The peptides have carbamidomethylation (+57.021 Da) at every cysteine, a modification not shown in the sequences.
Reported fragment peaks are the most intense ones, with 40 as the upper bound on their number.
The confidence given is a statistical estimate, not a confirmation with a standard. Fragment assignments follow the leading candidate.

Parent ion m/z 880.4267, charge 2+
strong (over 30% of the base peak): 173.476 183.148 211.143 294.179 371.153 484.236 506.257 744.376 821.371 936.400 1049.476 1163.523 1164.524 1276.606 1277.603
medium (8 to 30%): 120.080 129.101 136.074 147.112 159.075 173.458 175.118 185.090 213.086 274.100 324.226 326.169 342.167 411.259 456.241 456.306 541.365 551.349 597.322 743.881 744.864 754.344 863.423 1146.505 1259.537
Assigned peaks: y1+ (147.112); y2+ (294.179); y4+ (506.257); y7+ (821.371); y8+ (936.400); y9+ (1049.476); y10+ (1163.523); y11+ (1276.606); y13++ (743.881); b2+ (159.075); b3+ (274.100); b4+ (371.153); b5+ (484.236); b6+ (597.322); y1-H2O+ (129.101); y10-NH3+ (1146.505); a5+ (456.241); internal PL-CO (183.148); internal DP-CO (185.090); internal PL (211.143); internal DP (213.086); internal PLI (324.226); internal DPL (326.169); internal PLINL (551.349); imm F (120.080); y10+ 13C (1164.524); y11+ 13C (1277.603)
Assignment: SADPLINLDSNNPDFK
Estimated probability: 99%
Explained intensity: 74%
Bonds covered: 11 of 15
Precursor neutral mass: 1758.839 Da

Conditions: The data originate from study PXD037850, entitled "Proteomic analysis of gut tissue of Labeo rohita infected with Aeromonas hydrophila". Sample source (organism): Labeo rohita. Recorded for this sample: material: intestine tissue; treatment: vehicle (PBS injection); time: 48 hours post infection. Digestion was done with trypsin. Peptides were fragmented with HCD and the spectra were recorded on Orbitrap Fusion.